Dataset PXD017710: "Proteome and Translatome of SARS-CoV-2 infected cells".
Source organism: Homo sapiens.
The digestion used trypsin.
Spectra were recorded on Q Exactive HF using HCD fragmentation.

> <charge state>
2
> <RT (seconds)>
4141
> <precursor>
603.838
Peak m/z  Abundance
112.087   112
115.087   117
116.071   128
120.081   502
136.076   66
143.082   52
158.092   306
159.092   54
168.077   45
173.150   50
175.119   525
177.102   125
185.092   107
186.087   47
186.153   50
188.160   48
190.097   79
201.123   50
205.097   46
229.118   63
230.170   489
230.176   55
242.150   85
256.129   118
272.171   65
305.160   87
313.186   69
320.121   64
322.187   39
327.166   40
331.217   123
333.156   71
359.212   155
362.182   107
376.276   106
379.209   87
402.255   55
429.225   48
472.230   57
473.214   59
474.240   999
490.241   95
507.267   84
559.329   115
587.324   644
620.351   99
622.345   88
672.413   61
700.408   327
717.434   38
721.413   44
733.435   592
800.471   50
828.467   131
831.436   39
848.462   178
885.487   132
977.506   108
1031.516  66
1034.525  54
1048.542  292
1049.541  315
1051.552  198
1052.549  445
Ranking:
#1 (tmt)-EDIIQGFR - 99%
PTMs: a TMT 6/10/11-plex tag on the N-terminus | Formula: C51[13C]4H88N13[15N]O16 | Theoretical neutral mass: 1205.6607 Da | Share of listed intensity explained: 67% | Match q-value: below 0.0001 | Source protein: X-ray repair cross-complementing protein 5 (XRCC5, P13010) | Protein positions: 308-315 | Taxon: Homo sapiens | Precursor neutral mass: 1205.661 Da | Order not fixed by the main ion series: none
Fragment ions: y1+ (175.119), y2+ (322.187), y3+ (379.209), y4+ (507.267), y5+ (620.351), y6+ (733.435), y7+ (848.462), b1+ (359.212), b2+ (474.240), b3+ (587.324), b4+ (700.408), b5+ (828.467), b6+ (885.487), y1-NH3+ (158.092), y2-NH3+ (305.160), y3-NH3+ (362.182), y4-NH3+ (490.241), y7-NH3+ (831.436), a1+ (331.217), a3+ (559.329), a4+ (672.413), a5+ (800.471), int GF-CO (177.102), int QG (186.087), int DI-CO (201.123), int GF (205.097), int DI (229.118), int IQ (242.150), int QGF (333.156), imm R-NH3 (112.087), imm F (120.081), cleaved tag (230.170)